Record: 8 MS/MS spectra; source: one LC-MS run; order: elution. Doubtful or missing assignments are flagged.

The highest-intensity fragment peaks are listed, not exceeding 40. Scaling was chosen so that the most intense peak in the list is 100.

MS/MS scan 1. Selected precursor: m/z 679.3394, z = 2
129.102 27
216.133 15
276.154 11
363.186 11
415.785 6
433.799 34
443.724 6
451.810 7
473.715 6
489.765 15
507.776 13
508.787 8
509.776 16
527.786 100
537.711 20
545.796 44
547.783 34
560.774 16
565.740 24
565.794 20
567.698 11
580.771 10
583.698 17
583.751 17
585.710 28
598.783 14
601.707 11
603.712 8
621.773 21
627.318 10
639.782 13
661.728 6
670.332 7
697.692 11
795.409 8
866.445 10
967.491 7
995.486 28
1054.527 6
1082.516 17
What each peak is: 995.486: b_11, 1082.516: b_12, 276.154: y_2, 363.186: y_3, 866.445: b_10, 627.318: b_7, 795.409: b_9, 967.491: a_11, 670.332: precursor-H2O++, 1054.527: a_12
Top hit: SAPRSGAPAAESKE
P(correct): 90%
Monoisotopic mass: 1356.6634 Da
Precursor error: +0.7 ppm
Bond coverage: 5 of 13
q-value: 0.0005
Neutral mass: 1356.664 Da

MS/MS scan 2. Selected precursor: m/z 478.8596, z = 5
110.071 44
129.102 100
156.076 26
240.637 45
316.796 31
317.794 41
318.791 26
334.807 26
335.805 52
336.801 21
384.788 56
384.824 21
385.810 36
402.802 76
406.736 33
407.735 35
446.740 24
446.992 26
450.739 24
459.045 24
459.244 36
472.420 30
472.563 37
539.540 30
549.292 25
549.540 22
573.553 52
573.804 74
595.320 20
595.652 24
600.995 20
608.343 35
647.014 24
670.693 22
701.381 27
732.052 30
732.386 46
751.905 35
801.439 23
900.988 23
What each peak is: 732.386: y_20+++ 13C, 240.637: y_4++, 110.071: immonium H, 459.244: y_21^5 13C, 751.905: y_13++, 608.343: y_11++, 732.052: y_20+++, 701.381: y_12++, 156.076: y_1, 459.045: y_21^5, 801.439: y_14++, 900.988: y_16++, 600.995: y_16+++
Top hit: VPGQAHAQVTWHKRGGSLPARH
P(correct): 90%
Monoisotopic mass: 2389.2628 Da
Precursor error: -0.5 ppm
Bond coverage: 9 of 21
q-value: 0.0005
Neutral mass: 2389.262 Da

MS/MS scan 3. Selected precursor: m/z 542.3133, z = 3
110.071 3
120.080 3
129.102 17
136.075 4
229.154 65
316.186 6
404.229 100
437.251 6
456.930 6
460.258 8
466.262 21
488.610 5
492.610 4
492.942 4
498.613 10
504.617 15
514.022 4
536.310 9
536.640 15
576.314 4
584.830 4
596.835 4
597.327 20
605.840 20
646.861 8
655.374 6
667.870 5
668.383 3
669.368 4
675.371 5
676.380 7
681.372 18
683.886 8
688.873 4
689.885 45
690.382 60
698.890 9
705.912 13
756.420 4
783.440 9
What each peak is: 229.154: y_2, 690.382: b_13-NH3++, 689.885: b_13-H2O++, 597.327: b_11-NH3++, 605.840: b_11++, 536.640: precursor-NH3+++, 698.890: b_13++, 536.310: precursor-H2O+++, 646.861: b_12-NH3++, 316.186: y_3, 655.374: b_12++, 596.835: b_11-H2O++
Top hit: RAGTVRRQAVDVSPL
P(correct): 60%
Neutral mass: 1623.918 Da

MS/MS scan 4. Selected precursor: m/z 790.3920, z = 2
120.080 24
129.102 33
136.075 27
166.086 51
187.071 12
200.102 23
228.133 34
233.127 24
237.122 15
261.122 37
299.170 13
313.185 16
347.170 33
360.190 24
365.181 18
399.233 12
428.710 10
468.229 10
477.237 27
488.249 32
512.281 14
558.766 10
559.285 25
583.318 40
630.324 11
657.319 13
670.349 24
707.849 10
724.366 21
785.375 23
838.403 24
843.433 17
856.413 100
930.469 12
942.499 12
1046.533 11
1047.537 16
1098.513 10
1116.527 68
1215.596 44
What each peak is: 856.413: b_10, 1116.527: b_12, 166.086: y_1, 1215.596: b_13, 261.122: int. PY, 228.133: int. VQ, 347.170: y_3-H2O, 488.249: int. PYVQ, 477.237: b_11++, 136.075: immonium Y, 559.285: int. PYVQA, 233.127: int. PY-CO, 120.080: immonium F, 360.190: int. PYV, 838.403: b_10-H2O, 200.102: int. QA, 785.375: b_9, 724.366: y_6, 365.181: y_3, 313.185: int. PSK, 237.122: y_2, 512.281: int. PSKAGA, 299.170: int. VQA, 657.319: b_7, 187.071: b_2, 707.849: b_15++, 558.766: b_12++, 1098.513: b_12-H2O, 468.229: b_11-H2O++, 428.710: b_10++
Top hit: ADSPSKAGAAPYVQAF
P(correct): 99%
Monoisotopic mass: 1578.7678 Da
Precursor error: +1.0 ppm
Bond coverage: 9 of 15
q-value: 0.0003
Neutral mass: 1578.769 Da

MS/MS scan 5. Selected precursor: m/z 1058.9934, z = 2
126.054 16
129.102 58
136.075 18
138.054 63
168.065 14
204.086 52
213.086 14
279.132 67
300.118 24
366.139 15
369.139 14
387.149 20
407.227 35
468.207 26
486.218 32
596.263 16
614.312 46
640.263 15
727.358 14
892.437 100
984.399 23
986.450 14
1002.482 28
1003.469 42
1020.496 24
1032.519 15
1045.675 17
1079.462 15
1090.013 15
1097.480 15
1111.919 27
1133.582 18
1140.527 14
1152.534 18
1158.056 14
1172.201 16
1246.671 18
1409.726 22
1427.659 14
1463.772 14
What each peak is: 892.437: y_8, 279.132: y_2, 614.312: int. PDSSVK, 1003.469: y_9-NH3, 407.227: y_3, 486.218: int. PDSSV, 1002.482: y_9-H2O, 300.118: int. PDS, 1020.496: y_9, 984.399: b_9, 1409.726: y_12, 387.149: int. PDSS, 136.075: immonium Y, 1246.671: y_11, 1133.582: y_10, 1097.480: b_10, 1079.462: b_10-H2O, 213.086: int. PD
Top hit: GGETSEM[Oxidation]YLIQPDSSVKPY
P(correct): 90%
Monoisotopic mass: 2115.9671 Da
Precursor error: +2.5 ppm
Bond coverage: 7 of 18
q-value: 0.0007
Neutral mass: 2115.972 Da

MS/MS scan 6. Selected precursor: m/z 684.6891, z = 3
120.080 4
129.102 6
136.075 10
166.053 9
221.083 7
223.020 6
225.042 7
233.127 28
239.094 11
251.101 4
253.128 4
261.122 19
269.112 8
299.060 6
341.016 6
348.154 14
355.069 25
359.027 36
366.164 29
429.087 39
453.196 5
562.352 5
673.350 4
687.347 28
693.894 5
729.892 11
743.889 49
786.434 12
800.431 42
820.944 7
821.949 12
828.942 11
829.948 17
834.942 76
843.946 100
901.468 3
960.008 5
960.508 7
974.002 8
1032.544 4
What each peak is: 843.946: b_16++, 834.942: b_16-H2O++, 743.889: b_14++, 800.431: b_15++, 366.164: y_3, 233.127: int. PY-CO, 687.347: b_13++, 261.122: int. PY, 348.154: y_3-H2O, 136.075: immonium Y, 269.112: y_2, 974.002: b_18++, 453.196: y_4, 251.101: y_2-H2O
Top hit: ANDSGPRRYTIAALLSPYS
P(correct): 90%
Monoisotopic mass: 2051.0436 Da
Precursor error: +0.9 ppm
Bond coverage: 6 of 18
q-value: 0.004
Neutral mass: 2051.045 Da

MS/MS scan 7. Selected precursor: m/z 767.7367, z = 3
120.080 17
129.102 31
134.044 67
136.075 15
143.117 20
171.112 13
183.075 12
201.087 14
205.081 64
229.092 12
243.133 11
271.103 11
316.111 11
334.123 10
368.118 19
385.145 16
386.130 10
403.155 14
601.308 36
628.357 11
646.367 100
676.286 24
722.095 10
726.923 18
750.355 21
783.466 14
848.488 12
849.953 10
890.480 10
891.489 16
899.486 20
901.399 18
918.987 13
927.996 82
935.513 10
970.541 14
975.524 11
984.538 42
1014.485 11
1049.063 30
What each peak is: 927.996: b_19++, 134.044: y_1, 205.081: y_2, 984.538: b_20++, 1049.063: b_21++, 899.486: b_18++, 143.117: int. GI-CO, 901.399: b_10, 385.145: b_5-H2O, 201.087: int. EA, 403.155: b_5, 171.112: int. GI, 918.987: b_19-H2O++, 229.092: b_3, 183.075: int. EA-H2O, 1014.485: b_11, 316.111: y_3-H2O, 243.133: int. IE, 334.123: y_3, 849.953: b_17++, 890.480: b_18-H2O++, 386.130: b_5-NH3
Top hit: GGNSSPSAKDIKKILDSVGIEAD
P(correct): 90%
Monoisotopic mass: 2300.1860 Da
Precursor error: +1.0 ppm
Bond coverage: 10 of 22
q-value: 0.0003
Neutral mass: 2300.188 Da

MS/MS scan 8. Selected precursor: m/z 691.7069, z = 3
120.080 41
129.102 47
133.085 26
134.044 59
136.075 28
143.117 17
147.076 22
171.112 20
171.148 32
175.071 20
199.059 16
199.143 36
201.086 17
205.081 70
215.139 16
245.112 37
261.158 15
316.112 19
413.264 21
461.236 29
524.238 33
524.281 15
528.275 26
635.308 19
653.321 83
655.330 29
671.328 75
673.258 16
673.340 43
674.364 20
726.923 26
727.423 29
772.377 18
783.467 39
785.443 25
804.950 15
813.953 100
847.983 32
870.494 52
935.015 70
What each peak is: 813.953: b_16++, 935.015: b_18++, 205.081: y_2, 134.044: y_1, 870.494: b_17++, 785.443: b_15++, 147.076: a_2, 175.071: b_2, 316.112: y_3-H2O, 804.950: b_16-H2O++
Top hit: SSPSAKDIKKILDSVGIEAD
P(correct): 90%
Monoisotopic mass: 2072.1001 Da
Precursor error: -0.6 ppm
Bond coverage: 6 of 19
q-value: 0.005
Neutral mass: 2072.099 Da

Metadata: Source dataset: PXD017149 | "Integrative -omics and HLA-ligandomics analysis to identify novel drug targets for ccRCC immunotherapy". Organism(s): Homo sapiens. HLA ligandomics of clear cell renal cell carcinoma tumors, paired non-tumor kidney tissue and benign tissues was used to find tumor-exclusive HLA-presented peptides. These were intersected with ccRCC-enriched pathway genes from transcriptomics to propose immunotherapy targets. Digestion enzyme: none used. The fragmentation method was HCD, and the measurements were made on LTQ Orbitrap.